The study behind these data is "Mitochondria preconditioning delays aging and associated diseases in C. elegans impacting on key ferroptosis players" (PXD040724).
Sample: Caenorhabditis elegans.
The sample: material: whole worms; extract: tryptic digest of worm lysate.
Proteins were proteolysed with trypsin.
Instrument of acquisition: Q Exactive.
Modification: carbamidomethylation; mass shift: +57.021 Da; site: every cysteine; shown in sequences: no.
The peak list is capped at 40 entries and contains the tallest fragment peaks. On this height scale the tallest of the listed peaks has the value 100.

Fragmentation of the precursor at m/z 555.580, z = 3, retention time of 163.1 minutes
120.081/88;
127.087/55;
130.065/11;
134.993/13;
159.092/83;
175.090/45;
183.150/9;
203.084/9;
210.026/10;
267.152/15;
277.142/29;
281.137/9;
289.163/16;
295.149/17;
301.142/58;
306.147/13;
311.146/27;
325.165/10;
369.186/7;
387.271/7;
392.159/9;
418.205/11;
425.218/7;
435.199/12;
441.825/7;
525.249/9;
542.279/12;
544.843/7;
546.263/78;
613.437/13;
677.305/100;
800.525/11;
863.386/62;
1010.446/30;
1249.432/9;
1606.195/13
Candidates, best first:
- AMSAFFFWMQENR (confidence 99%)
Modifications: none
Explained intensity: 58%
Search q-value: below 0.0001
Protein: HMG box domain-containing protein (hmg-1.1, G5EFV4)
Observed mass: 1663.718 Da
Interpreted peaks:
120.081 imm. F
159.092 imm. W
175.090 a2
203.084 b2
289.163 y2
306.147 internal-SAF
418.205 y3
546.263 y4
677.305 y5
863.386 y6
1010.446 y7